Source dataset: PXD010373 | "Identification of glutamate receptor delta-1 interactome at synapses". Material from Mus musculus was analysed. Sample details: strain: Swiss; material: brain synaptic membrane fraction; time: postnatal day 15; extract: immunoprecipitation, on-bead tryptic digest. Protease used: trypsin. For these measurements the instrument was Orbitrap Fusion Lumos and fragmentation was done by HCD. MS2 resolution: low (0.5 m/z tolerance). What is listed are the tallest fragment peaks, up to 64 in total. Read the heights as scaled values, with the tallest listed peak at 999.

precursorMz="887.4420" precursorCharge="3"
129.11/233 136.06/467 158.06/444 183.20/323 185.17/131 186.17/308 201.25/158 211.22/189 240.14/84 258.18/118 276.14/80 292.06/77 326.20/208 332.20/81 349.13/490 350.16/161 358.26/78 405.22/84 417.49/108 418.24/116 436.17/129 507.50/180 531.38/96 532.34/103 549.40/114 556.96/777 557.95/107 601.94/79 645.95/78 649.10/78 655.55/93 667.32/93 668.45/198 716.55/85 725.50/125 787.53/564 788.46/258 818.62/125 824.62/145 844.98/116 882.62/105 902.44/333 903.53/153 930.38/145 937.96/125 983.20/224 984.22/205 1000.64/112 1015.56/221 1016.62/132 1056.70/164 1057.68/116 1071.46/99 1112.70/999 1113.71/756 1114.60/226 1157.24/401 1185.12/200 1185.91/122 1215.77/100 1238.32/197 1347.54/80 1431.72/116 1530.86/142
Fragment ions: 276.14: y2 | 405.22: y3 | 902.44: y8 | 1015.56: y9 | 1112.70: y10 | 556.96: y10^2+ | 983.20: y17^2+ | 1056.70: y18^2+ | 1238.32: y21^2+ | 186.17: b2 | 349.13: b3 | 436.17: b4 | 549.40: b5 | 1215.77: b10 | 725.50: b12^2+ | 129.11: y1-H2O | 258.18: y2-H2O | 332.20: b3-NH3 | 418.24: b4-H2O | 531.38: b5-H2O | 532.34: b5-NH3 | 1431.72: b12-H2O | 716.55: b12-H2O^2+ | 1530.86: b13-H2O | 158.06: a2 | 668.45: a6 | 787.53: y7 or y14^2+ | 136.06: immonium Y | 350.16: b3 13C | 903.53: y8 13C | 1016.62: y9 13C | 1113.71: y10 13C
Candidate sequences:
1. NAYSIFFDEKFSVPLDPTALEEK 0.99
Modified residues: none
Molecular formula: C124H182N26O39
Theoretical neutral mass: 2659.3058 Da
Error: -0.6 ppm
Matched intensity: 64%
Bonds covered: 12 of 22
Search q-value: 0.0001
Species: Mus musculus
Neutral mass: 2659.304 Da
Order not shown by the fragments: N1-A2, F7-K10, F11-S12, D16-L20, E22-K23